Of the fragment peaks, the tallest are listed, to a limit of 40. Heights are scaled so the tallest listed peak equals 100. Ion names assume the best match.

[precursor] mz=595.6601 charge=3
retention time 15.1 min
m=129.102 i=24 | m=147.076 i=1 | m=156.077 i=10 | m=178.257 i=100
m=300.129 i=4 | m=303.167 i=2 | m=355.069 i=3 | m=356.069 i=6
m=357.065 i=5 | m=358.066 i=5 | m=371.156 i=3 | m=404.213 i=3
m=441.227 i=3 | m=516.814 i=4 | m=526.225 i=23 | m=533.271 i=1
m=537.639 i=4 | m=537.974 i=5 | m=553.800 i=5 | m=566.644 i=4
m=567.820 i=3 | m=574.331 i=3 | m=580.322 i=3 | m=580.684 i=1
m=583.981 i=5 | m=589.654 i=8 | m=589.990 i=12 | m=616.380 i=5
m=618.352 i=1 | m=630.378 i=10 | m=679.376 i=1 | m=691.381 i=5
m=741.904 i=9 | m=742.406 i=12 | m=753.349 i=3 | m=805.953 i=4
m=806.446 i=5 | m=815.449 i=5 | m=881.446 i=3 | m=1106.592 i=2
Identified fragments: 156.077 y1 +H; 300.129 y3 +GS; 526.225 y5 +PE; 753.349 y7 +NI; 881.446 y8 +K; 441.227 y8^2; 1106.592 y10 +PK; 553.800 y10^2; 691.381 y12^2 +FK; 741.904 y13^2 +T; 805.953 y14^2 +K; 537.639 y14^3; 566.644 y15^3 +S; 303.167 b3 +SSK; 404.213 b4 +T; 679.376 b6 +FK; 516.814 b9^2 +PKK; 630.378 b11^2 +NI; 815.449 b15^2; 533.271 b5-18; 806.446 b15-18^2; 147.076 a2; 589.654 precursor-18^3; 371.156 PEGS internal; 537.974 y14^3+i; 589.990 precursor-18^3+i; 742.406 y13^2+i
Interpretation: SSKTFKPKKNIPEGSH
P(correct): 0.99
Modified residues: none
Molecular formula: C79H129N23O24
Calculated monoisotopic mass: 1783.9581 Da
Intensity explained: 48%
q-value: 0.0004
Measured neutral mass: 1783.958 Da

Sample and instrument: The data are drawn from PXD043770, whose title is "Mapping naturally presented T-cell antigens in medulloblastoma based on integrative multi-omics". Taxonomy: Homo sapiens. The sample: material: brain tumor tissue; clinical group: medulloblastoma; extract: HLA class II immunoprecipitation (Tü39 and L243). Protease: none. Instrument: Orbitrap Fusion Lumos, HCD.